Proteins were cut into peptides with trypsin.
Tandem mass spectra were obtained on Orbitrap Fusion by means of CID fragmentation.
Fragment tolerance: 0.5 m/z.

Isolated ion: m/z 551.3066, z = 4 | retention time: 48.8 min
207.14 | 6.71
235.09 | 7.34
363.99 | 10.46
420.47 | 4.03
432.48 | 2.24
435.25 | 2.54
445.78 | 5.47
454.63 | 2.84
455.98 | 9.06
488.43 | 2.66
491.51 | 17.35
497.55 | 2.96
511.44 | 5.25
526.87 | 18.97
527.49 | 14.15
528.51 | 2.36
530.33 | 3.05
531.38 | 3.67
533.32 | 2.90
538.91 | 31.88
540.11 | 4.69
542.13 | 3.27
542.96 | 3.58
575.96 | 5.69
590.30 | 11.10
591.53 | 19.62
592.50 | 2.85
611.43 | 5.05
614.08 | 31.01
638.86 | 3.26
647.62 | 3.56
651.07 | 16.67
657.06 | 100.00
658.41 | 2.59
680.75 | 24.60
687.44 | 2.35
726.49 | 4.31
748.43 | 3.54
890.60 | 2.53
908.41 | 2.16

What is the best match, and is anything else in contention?
YAEASKEELEAAAIPVKVAGR (confidence 0.99)

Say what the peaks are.
y5 530.33, y7 726.49, y9++ 455.98, y10++ 491.51, y11++ 526.87, y12++ 591.53, y17+++ 590.30, y18+++ 614.08, y19+++ 657.06, y20+++ 680.75, b2 235.09, b4 435.25, b8 908.41, b10++ 575.96, a2 207.14, b3 or y7++ 363.99

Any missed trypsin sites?
The missed-cleavage count is 2, with no cut after K6 and K17.